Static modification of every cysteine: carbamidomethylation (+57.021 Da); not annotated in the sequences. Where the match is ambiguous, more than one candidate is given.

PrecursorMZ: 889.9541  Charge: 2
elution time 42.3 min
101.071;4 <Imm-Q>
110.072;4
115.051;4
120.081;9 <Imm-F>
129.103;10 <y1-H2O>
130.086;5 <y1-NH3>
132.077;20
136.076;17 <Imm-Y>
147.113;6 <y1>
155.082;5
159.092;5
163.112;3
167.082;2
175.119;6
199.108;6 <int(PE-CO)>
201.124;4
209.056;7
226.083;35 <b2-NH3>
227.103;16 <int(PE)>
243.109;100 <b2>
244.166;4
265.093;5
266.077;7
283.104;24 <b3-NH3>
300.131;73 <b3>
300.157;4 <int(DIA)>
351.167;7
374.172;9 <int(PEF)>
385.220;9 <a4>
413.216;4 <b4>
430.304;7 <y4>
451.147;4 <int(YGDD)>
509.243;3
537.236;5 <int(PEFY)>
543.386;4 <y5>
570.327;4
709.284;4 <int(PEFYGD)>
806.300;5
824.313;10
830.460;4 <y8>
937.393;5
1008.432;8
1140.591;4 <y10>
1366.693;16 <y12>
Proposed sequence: NQGIPEFYGDDIALVK (0.99)
Mods: none; Monoisotopic mass: 1777.8887 Da; Matched intensity: 76%; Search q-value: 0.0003; Taxon: Equus caballus; Residues whose order the peaks leave open: N1-Q2, P5-E6, F7-Y8, G9-D11, A13-V15

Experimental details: Sampled organism(s): Equus caballus. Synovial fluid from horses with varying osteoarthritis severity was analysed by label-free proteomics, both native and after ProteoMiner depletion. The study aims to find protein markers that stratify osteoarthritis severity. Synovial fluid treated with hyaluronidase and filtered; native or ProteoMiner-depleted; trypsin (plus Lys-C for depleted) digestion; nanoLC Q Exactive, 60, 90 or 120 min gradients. Experimental condition: material: synovial fluid; extract: native (no depletion). Proteolytic enzyme: trypsin. Spectra from Q Exactive.